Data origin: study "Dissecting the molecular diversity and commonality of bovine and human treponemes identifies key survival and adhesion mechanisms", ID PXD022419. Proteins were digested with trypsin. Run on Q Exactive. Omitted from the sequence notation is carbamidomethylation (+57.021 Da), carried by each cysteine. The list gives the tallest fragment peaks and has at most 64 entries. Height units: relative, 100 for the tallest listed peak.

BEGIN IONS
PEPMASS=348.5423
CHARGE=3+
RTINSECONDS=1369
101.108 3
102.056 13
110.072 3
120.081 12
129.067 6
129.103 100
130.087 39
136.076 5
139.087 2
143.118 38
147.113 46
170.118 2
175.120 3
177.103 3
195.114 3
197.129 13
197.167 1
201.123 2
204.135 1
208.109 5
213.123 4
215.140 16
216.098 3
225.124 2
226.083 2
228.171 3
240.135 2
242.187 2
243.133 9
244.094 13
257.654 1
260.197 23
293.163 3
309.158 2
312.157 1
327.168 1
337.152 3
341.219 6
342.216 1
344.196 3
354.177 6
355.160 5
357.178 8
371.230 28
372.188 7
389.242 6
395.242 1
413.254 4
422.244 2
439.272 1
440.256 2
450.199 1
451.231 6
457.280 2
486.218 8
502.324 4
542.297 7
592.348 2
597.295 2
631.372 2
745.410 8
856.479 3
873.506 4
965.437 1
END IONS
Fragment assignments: y1-H2O (129.103), y1 (147.113), y1-NH3 (130.087), a2 (143.118), y3-H2O (371.230), y2 (260.197), int(EI-CO) (215.140), int(NE) (244.094), imm. E (102.056), int(EI) (243.133), y6 (745.410), int(NEI) (357.178), int(NEIE) (486.218), int(KNE) (372.188), b5 (542.297), int(KNE-H2O) (354.177), y3 (389.242), b4 (413.254), y7 (873.506), y4 (502.324), int(NE-CO) (216.098), imm. K (101.108), int(VK) (228.171), y7-NH3 (856.479), int(NE-H2O) (226.083), y2-H2O (242.187), b8-H2O²⁺ (440.256), int(EI-H2O) (225.124), y5 (631.372), int(VKN) (342.216), b4-H2O (395.242)
Assignment: AVKNEIEIK (possible, 50%) or AVKNEIELK (possible, 50%)